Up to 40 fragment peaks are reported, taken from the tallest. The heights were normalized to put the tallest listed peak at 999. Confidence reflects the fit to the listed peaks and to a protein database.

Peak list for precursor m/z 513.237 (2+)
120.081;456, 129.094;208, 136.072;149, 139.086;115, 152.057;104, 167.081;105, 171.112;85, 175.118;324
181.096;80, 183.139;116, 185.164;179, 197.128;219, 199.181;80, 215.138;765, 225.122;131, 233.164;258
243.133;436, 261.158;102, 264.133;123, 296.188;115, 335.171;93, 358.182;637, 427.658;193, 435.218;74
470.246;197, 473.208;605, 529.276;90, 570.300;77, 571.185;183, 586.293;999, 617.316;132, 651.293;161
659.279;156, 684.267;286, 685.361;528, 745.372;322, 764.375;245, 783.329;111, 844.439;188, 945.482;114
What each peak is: 586.293 = y5-H3PO4, 215.138 = a2, 358.182 = y3-H3PO4, 473.208 = y4-H3PO4, 685.361 = y6-H3PO4, 243.133 = b2, 175.118 = y1, 684.267 = y5, 571.185 = y4, 225.122 = b2-H2O, 783.329 = y6
Rank 1: ELVLDNS[Phospho]R
ID confidence: 99%
Alternatives: -
Modifications: phosphorylation on S7
From protein: Acidic leucine-rich nuclear phosphoprotein 32 family member A (ANP32A, P39687)
Position in protein: 21-28
Protein's organism: Homo sapiens
Observed mass: 1024.459 Da

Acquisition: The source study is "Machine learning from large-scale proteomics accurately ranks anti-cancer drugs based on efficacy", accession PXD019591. Taxonomy: Homo sapiens. The sample: material: cancer cell line. Cleaved with trypsin. The experiment used Q Exactive Plus as its mass spectrometer.